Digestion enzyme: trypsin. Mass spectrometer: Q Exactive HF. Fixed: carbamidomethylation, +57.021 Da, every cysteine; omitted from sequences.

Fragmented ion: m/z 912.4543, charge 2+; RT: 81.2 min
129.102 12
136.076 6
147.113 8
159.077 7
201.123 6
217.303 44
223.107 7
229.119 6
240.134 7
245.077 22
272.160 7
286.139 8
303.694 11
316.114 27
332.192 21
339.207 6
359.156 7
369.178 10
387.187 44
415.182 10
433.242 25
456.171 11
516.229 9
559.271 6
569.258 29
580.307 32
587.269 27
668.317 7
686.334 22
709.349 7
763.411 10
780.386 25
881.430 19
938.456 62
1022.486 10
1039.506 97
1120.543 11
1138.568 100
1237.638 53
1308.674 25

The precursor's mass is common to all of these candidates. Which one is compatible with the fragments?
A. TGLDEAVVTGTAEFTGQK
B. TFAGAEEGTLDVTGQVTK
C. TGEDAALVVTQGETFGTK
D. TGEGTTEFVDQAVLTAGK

Best fit: A
The matched b and y ions number 18 for A, 1 for B, 2 for C and 2 for D.

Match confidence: 99%
What each peak is: 147.11 = y1, 332.19 = y3, 433.24 = y4, 580.31 = y5, 709.35 = y6, 780.39 = y7, 881.43 = y8, 938.46 = y9, 1039.51 = y10, 1138.57 = y11, 1237.64 = y12, 1308.67 = y13, 159.08 = b2, 272.16 = b3, 387.19 = b4, 516.23 = b5, 587.27 = b6, 686.33 = b7, 129.10 = y1-H2O, 369.18 = b4-H2O, 569.26 = b6-H2O, 668.32 = b7-H2O, 559.27 = a6, 201.12 = int(VT), 229.12 = int(LD), 245.08 = int(DE), 286.14 = int(GLD), 316.11 = int(DEA), 359.16 = int(GTAE), 415.18 = int(GLDE)